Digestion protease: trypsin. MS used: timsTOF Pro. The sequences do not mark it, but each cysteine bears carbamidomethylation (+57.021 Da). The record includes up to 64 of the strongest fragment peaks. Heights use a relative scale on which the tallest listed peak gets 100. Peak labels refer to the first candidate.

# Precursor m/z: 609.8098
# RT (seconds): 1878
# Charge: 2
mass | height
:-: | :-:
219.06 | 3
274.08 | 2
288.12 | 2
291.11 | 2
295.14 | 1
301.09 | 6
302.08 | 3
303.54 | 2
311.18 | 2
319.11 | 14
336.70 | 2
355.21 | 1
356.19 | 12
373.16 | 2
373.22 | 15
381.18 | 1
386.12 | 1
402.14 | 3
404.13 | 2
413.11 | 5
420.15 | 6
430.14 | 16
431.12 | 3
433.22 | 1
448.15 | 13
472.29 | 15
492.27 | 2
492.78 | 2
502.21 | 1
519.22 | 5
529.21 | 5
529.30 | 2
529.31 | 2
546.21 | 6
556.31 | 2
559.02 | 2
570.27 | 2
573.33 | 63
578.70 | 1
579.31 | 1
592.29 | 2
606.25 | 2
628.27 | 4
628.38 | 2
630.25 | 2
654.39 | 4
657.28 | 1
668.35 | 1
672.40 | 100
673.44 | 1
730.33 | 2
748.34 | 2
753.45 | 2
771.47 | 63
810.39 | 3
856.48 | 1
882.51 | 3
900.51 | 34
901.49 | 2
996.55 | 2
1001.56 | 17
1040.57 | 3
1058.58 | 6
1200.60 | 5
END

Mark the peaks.
373.22 → y3 +PTR
472.29 → y4 +V
573.33 → y5 +T
672.40 → y6 +V
336.70 → y6++
771.47 → y7 +V
900.51 → y8 +E
1001.56 → y9 +T
1058.58 → y10 +G
319.11 → b3 +CGT
448.15 → b4 +E
355.21 → y3-H2O
356.19 → y3-NH3
556.31 → y5-NH3
654.39 → y6-H2O
882.51 → y8-H2O
492.27 → y9-H2O++
1040.57 → y10-H2O
301.09 → b3-H2O
430.14 → b4-H2O
529.21 → b5-H2O
628.27 → b6-H2O
291.11 → a3
420.15 → a4
288.12 → internal GTE

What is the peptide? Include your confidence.
CGTEVVTVPTR - 0.99

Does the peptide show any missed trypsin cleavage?
It has none.

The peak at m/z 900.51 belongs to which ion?
m/z 900.51 corresponds to y8, i.e. the last 8 residues (EVVTVPTR), charge 1+.

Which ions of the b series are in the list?
b3 and b4.

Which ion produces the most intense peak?
m/z 672.40 corresponds to y6, i.e. the last 6 residues (VTVPTR), charge 1+.